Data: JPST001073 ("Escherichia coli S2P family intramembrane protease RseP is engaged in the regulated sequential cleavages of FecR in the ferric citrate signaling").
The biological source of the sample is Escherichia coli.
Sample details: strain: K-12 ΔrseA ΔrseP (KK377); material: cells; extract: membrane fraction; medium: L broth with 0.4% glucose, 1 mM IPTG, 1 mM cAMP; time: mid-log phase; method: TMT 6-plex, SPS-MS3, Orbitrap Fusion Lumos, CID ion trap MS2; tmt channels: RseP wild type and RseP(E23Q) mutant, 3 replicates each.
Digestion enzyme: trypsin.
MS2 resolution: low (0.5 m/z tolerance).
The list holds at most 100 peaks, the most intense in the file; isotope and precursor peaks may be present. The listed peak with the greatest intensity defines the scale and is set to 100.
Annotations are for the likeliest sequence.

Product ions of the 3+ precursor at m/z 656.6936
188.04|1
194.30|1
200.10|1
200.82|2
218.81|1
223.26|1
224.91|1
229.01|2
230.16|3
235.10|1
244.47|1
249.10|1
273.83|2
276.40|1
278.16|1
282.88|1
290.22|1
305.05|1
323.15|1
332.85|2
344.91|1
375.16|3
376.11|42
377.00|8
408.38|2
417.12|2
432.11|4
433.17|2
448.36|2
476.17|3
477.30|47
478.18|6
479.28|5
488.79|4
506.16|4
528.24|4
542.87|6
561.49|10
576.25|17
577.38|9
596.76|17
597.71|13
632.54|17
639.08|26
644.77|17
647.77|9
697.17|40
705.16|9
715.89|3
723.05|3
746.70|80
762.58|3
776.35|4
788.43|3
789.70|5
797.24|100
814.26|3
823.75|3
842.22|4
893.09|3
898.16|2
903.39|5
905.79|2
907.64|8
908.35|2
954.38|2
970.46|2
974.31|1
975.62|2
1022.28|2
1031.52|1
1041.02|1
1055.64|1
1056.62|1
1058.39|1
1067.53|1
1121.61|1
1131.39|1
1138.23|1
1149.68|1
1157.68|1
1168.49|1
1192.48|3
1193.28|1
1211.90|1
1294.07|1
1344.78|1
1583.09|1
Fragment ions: 376.11 -> y1 +K(tmt); 477.30 -> y2 +T; 576.25 -> y3 +V; 705.16 -> y4 +E; 776.35 -> y5 +A; 903.39 -> b5; 561.49 -> b7++ +AF; 1192.48 -> b8 +A; 596.76 -> b8++; 632.54 -> b9++ +A; 697.17 -> b10++ +E; 746.70 -> b11++ +V; 797.24 -> b12++ +T; 488.79 -> y7-H2O++; 377.00 -> y1 13C; 478.18 -> y2 13C
Putative peptide: (tmt)-WQDMLAFAAEVTK(tmt) [secure, 99%]
Modifications: a TMT 6/10/11-plex tag on the N-terminus and a TMT 6/10/11-plex tag on K13 | Formula: C85[13C]8H144N18[15N]2O24S | Theoretical neutral mass: 1967.0592 Da | Error: -0.1 ppm | Bond coverage: 7 of 12 | Source protein: ATP synthase subunit delta (atpH, P0ABA5) | Location: 28-40 | Neutral mass: 1967.059 Da